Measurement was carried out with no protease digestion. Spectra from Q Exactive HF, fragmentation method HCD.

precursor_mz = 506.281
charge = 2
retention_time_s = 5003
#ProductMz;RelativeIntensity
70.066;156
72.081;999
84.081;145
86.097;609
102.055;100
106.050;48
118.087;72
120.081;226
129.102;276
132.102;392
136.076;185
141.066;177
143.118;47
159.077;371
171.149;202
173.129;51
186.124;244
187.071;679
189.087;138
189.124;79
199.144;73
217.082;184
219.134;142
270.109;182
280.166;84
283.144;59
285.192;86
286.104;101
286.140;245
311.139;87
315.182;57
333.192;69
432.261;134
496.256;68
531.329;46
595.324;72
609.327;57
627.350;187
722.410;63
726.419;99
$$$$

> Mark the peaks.
immonium V 72.081, b2 187.071, immonium L/I 86.097, y1 132.102, a2 159.077, b3 286.140, internal GK 186.124, immonium F 120.081, internal VV-28 171.149, y5 627.350, immonium Y 136.076, immonium K-17 84.081, internal VGKF 432.261, immonium E 102.055, y6 726.419, internal FY 311.139, internal VGK 285.192, internal VV 199.144, internal GKF 333.192, internal GKFY 496.256, internal FY-28 283.144

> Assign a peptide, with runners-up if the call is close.
GEVVGKFYL (0.99)

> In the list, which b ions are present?
b2 and b3.

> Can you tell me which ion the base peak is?
The identity of the m/z 72.081 peak is immonium V: the immonium ion of valine.